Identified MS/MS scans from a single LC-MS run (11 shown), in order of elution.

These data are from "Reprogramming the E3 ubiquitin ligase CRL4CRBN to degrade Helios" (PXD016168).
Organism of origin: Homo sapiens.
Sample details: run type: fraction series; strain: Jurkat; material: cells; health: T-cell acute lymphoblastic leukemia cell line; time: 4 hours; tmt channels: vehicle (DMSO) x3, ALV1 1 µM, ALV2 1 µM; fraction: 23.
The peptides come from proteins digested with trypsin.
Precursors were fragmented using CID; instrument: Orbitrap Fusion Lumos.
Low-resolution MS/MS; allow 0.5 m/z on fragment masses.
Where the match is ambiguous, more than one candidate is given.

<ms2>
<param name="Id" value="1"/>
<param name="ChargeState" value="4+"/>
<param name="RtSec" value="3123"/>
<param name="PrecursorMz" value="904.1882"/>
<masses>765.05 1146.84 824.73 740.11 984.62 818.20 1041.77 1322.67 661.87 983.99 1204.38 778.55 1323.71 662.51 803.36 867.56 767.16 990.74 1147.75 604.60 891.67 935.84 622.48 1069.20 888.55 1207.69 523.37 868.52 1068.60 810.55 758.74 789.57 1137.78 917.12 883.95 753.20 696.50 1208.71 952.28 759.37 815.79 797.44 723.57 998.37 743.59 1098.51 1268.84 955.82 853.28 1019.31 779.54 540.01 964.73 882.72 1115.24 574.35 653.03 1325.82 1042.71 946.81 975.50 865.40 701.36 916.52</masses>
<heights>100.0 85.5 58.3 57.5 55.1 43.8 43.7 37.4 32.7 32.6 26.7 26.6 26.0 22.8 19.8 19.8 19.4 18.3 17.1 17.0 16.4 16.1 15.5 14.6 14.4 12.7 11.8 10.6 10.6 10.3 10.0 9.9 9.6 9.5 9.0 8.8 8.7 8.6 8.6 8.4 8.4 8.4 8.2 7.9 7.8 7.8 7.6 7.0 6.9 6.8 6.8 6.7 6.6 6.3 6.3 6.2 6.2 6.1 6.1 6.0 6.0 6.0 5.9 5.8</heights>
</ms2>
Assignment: [TMT6plex]-HGVVTSGPGGEDPLDGQM[Oxidation]GVSTNSSSHPMSSK[TMT6plex] (firm)
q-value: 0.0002
Fragment assignments:
523.37	b3
540.01	b10(2+)
622.48	b4
661.87	b12(2+)
696.50	y11(2+)
723.57	b5
740.11	y12(2+)
765.05	y20(3+)
767.16	b14(2+)
778.55	y5
779.54	y5 iso1
789.57	y13(2+)
803.36	y21(3+)
810.55	b6
818.20	y14(2+)
824.73	b15(2+)
853.28	b16(2+)
865.40	y23(3+)
867.56	b7
868.52	b7 iso1
891.67	y15(2+)
917.12	b17(2+)
935.84	y26(3+)
955.82	y16(2+)
983.99	y17(2+)
990.74	b18(2+)
998.37	y28(3+)
1019.31	b19(2+)
1041.77	y18(2+)
1068.60	b20(2+)
1137.78	y20-18(2+)
1146.84	y20(2+)
1204.38	y21(2+)
1207.69	b11
1208.71	b11 iso1
1268.84	y22(2+)
1322.67	b12
1323.71	b12 iso1
1325.82	y24(2+)

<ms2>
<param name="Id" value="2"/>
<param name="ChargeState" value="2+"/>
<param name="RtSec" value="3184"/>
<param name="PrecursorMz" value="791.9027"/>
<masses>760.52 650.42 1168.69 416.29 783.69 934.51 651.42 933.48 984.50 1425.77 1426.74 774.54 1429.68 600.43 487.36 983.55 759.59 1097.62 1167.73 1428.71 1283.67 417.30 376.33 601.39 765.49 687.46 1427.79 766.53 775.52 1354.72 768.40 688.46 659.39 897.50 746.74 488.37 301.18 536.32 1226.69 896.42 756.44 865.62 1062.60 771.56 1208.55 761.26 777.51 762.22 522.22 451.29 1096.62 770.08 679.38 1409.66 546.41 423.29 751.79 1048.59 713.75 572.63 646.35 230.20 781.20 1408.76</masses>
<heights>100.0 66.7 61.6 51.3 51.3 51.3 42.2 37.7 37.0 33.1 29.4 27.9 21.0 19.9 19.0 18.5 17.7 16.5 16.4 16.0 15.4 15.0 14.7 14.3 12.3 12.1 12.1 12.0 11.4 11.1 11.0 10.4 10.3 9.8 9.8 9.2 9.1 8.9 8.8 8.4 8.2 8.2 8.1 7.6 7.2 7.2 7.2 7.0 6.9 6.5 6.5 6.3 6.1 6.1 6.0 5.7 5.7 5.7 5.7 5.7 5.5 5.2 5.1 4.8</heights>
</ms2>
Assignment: [TMT6plex]-ADALSMDNC[Carbamidomethyl]K[TMT6plex] (firm)
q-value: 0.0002
Fragment assignments:
301.18	b1
376.33	y1
416.29	b2
417.30	b2 iso1
487.36	b3
536.32	y2
600.43	b4
650.42	y3
687.46	b5
765.49	y4
896.42	y5
933.48	b7
983.55	y6
1096.62	y7
1167.73	y8

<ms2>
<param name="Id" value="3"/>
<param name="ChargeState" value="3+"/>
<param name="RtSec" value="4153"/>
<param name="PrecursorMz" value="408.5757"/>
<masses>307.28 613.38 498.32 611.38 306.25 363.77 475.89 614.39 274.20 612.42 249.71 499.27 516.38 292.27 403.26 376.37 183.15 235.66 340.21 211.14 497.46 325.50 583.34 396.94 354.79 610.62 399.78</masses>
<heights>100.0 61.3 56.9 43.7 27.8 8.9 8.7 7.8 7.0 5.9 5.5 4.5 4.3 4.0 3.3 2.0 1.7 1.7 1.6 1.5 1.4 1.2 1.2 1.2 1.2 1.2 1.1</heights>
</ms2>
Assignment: [TMT6plex]-MHIPLEVR (firm)
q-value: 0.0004
Fragment assignments:
274.20	y2
306.25	b3(2+)
307.28	y5(2+)
363.77	y6(2+)
403.26	y3
475.89	b6(2+)
498.32	b2
516.38	y4
611.38	b3
612.42	b3 iso1
613.38	y5
614.39	y5 iso1

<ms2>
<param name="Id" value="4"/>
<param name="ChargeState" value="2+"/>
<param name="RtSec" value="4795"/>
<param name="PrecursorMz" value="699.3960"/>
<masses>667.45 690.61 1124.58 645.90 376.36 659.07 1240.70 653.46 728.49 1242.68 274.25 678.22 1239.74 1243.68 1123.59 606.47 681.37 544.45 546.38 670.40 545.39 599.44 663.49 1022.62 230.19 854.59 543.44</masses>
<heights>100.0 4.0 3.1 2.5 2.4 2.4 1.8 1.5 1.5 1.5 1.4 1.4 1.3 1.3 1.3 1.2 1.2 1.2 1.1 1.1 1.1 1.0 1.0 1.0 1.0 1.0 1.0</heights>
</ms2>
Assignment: [TMT6plex]-AANLEM[Oxidation]FK[TMT6plex] (good)
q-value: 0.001
Fragment assignments:
376.36	y1
599.44	b4
670.40	y3
690.61	precursor-18(2+)
728.49	b5
1022.62	b7

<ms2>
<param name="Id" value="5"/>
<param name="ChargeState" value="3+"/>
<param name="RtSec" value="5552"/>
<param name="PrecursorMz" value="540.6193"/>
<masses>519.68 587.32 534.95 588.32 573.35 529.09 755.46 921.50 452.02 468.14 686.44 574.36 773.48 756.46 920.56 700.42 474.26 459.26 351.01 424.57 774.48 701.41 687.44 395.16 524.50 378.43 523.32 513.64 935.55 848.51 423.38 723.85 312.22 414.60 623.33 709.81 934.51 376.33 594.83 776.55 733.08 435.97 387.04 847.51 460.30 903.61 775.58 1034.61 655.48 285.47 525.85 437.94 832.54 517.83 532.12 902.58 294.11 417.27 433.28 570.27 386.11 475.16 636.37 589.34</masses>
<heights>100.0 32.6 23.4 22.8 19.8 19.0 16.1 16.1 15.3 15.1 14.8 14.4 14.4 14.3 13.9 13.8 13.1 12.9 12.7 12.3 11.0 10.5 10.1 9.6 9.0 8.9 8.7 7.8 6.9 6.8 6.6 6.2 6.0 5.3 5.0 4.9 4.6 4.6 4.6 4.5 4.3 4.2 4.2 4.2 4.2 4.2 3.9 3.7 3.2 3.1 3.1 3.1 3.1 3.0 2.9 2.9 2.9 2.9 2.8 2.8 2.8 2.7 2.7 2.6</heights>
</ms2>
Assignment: [TMT6plex]-EDVLSFIQM[Oxidation]HR (firm)
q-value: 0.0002
Fragment assignments:
312.22	y2
351.01	y5(2+)
378.43	b5-18(2+)
424.57	y6(2+)
452.02	b6-18(2+)
459.26	y3
460.30	y3 iso1
468.14	y7(2+)
474.26	b2
475.16	b2 iso1
524.50	y8(2+)
534.95	precursor-18(3+)
570.27	y4-17
573.35	b3
587.32	y4
686.44	b4
700.42	y5
755.46	b5-18
773.48	b5
847.51	y6
920.56	b6
934.51	y7

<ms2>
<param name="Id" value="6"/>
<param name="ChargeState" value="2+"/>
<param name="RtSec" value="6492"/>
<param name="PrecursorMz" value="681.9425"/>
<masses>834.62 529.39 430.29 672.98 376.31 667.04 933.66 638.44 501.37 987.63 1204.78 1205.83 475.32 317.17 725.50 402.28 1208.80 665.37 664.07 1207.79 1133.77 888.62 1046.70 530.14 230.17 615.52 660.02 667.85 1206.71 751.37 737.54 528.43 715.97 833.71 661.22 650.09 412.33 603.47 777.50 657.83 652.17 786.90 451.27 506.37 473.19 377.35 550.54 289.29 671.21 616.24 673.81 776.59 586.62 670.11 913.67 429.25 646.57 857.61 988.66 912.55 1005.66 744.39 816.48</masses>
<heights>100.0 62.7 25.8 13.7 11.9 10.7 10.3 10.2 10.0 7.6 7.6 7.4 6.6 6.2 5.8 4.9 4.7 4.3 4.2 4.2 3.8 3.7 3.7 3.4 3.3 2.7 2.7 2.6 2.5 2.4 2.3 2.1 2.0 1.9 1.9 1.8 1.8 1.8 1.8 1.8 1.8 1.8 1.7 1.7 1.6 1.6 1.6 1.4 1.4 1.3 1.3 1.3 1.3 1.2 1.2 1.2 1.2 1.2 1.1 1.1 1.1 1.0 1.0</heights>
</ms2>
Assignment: [TMT6plex]-SLVPVYVK[TMT6plex] (firm)
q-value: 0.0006
Fragment assignments:
317.17	b1
376.31	y1
377.35	y1 iso1
402.28	a2
430.29	b2
475.32	y2
501.37	a3
529.39	b3
638.44	y3
672.98	precursor-18(2+)
725.50	b5
737.54	y4
834.62	y5
888.62	b6
933.66	y6
987.63	b7
988.66	b7 iso1
1046.70	y7

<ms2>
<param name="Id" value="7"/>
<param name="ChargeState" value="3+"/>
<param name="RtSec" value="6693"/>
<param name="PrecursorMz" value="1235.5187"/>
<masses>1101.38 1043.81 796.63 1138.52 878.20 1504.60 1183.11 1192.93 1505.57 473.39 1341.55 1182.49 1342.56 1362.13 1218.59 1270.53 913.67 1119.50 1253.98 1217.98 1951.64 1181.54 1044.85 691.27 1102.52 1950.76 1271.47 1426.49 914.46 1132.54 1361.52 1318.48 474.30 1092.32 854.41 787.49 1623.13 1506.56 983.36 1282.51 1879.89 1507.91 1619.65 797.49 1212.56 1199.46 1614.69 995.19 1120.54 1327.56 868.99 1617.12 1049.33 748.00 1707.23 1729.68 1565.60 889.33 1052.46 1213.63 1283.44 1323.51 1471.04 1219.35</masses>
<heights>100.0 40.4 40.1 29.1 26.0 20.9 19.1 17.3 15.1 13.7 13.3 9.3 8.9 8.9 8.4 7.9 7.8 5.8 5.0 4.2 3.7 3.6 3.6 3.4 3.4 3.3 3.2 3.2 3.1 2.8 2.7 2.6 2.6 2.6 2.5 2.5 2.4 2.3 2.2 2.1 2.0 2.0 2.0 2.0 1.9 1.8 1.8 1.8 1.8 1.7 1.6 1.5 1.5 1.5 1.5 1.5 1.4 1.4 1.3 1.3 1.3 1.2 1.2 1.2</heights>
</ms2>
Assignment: [Acetyl]-SYPADDYESEAAYDPYAYPSDYDMHTGDPK[TMT6plex] (firm)
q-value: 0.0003
Fragment assignments:
473.39	y2
474.30	y2 iso1
691.27	b6
796.63	y12(2+)
854.41	b7
878.20	y13(2+)
913.67	y14(2+)
983.36	b8
1043.81	y16(2+) or y25(3+)
1101.38	y17(2+)
1138.52	y28(3+)
1181.54	b10-18
1182.49	y18(2+) or b10-17
1192.93	y29(3+)
1199.46	b10
1217.98	y19(2+)
1270.53	b11
1271.47	b11 iso1
1341.55	b12
1342.56	b12 iso1
1361.52	y22(2+)
1426.49	y23(2+)
1504.60	b13
1505.57	b13 iso1
1507.91	y24(2+)
1619.65	b14
1879.89	b16
1950.76	b17
1951.64	b17 iso1

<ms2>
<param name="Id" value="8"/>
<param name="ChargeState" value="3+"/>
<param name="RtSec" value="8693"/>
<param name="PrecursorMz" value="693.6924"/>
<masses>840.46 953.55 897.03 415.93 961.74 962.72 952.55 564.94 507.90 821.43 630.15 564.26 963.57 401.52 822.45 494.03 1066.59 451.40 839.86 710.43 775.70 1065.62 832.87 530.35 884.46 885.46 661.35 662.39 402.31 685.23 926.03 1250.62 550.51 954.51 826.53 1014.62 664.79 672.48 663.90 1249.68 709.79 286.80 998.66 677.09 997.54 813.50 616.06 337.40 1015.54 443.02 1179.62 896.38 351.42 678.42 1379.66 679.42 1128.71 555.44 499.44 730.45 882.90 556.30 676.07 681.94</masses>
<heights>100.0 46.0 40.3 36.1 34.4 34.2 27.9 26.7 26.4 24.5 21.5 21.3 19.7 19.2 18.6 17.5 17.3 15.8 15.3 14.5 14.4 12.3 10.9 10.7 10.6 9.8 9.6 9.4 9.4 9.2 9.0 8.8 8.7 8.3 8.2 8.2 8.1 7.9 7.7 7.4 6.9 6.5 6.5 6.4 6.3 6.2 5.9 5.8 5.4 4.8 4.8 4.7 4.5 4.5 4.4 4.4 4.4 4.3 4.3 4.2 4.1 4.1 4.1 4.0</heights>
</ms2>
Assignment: [TMT6plex]-GEREEAILMC[Carbamidomethyl]MEIIR (firm)
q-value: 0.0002
Fragment assignments:
286.80	b3(2+)
351.42	b4(2+)
415.93	b5(2+)
451.40	b6(2+)
507.90	b7(2+)
530.35	y4
564.26	b8(2+)
630.15	b9(2+)
661.35	y5
709.79	b10(2+)
775.70	b11(2+)
813.50	b5-17
821.43	y6
832.87	y13(2+)
839.86	b12(2+)
884.46	b6-17
952.55	y7
997.54	b7-17
1014.62	b7
1015.54	b7 iso1
1065.62	y8
1249.68	y10

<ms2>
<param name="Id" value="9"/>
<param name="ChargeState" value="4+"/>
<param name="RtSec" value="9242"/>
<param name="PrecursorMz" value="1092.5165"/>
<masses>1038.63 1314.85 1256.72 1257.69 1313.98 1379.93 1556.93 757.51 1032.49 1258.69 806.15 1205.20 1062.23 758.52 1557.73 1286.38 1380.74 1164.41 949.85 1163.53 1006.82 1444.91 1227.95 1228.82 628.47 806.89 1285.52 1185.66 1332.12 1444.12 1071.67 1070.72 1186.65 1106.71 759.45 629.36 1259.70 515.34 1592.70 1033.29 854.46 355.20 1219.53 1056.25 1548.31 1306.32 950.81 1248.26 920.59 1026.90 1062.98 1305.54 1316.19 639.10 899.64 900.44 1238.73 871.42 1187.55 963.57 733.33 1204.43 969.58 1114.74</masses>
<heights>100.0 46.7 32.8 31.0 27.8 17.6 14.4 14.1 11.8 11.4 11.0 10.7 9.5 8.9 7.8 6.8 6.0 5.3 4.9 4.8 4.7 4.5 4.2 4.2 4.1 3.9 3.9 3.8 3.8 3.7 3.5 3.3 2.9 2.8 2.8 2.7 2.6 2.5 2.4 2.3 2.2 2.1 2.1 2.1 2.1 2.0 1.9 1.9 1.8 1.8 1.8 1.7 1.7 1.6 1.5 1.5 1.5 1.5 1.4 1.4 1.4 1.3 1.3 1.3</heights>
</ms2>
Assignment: [TMT6plex]-EGVIEPDTDAPQEMGDENAEITEEMMDQANDK[TMT6plex]K[TMT6plex] (firm)
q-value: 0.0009
Fragment assignments:
515.34	b3
628.47	b4
757.51	b5
758.52	b5 iso1
806.15	b13(2+)
854.46	b6
969.58	b7
1185.66	b9
1186.65	b9 iso1
1227.95	y17(2+)
1256.72	b10
1257.69	b10 iso1
1286.38	b22(2+)
1313.98	y19(2+)
1592.70	b13-18

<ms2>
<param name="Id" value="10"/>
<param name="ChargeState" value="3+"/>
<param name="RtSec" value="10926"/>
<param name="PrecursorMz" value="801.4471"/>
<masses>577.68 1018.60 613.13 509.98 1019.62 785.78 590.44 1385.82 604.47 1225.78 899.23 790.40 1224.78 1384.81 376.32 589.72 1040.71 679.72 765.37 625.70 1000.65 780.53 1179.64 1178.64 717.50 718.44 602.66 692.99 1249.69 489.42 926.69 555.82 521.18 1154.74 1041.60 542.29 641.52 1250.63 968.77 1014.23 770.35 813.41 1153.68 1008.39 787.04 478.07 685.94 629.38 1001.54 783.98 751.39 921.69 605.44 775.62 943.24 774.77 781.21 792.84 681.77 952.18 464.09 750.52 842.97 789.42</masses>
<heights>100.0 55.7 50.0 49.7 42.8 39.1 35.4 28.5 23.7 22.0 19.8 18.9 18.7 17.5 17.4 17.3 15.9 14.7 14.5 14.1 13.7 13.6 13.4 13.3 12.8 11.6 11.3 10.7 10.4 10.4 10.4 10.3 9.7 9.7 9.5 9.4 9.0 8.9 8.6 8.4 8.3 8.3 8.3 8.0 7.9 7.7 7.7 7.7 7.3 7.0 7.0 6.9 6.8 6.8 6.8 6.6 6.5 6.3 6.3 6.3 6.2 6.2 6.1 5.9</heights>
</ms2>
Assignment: [TMT6plex]-QAIVGDINIAC[Carbamidomethyl]PGM[Oxidation]LDLK[TMT6plex] (firm)
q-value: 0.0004
Fragment assignments:
376.32	y1
489.42	y2
509.98	y7(2+)
542.29	b3
577.68	b9(2+)
604.47	y3
605.44	y3 iso1
613.13	b10(2+)
625.70	y9(2+)
641.52	b4
681.77	y10(2+)
692.99	b11(2+)
717.50	y4
770.35	b13(2+)
813.41	b6
921.69	y6
926.69	b7
1000.65	y7-18
1001.54	y7-18 iso1
1014.23	b17(2+) or y17-18(2+)
1018.60	y7
1019.62	y7 iso1
1040.71	b8
1041.60	b8 iso1
1153.68	b9
1178.64	y8
1224.78	b10
1249.69	y9
1250.63	y9 iso1
1384.81	b11

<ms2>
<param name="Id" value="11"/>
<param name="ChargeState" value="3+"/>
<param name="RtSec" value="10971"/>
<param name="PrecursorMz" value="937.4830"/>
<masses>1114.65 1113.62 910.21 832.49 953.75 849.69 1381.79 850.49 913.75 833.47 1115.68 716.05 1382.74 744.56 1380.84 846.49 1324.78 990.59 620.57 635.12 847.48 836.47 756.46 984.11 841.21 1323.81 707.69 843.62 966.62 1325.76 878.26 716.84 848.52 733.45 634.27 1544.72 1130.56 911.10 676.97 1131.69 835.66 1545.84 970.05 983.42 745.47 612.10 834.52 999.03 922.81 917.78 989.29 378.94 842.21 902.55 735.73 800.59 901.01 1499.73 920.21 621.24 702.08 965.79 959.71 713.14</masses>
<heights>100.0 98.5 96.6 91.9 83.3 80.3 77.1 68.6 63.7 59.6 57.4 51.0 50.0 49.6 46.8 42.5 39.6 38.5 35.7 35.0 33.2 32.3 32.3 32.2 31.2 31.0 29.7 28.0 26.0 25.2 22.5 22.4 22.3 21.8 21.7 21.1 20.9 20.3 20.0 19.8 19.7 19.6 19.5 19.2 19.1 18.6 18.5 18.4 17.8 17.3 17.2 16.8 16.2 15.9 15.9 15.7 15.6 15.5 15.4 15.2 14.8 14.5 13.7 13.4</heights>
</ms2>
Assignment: [TMT6plex]-EC[Carbamidomethyl]TIVPSNHYGPIPGIPVGTMWR (good)
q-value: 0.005
Fragment assignments:
716.05	b10(2+)
733.45	b4
744.56	b11(2+)
832.49	b5
833.47	b5 iso1
841.21	y15(2+)
846.49	y7
849.69	b13(2+)
959.71	y8
983.42	b16(2+)
1113.62	y10
1130.56	b8
1323.81	y12
1380.84	y13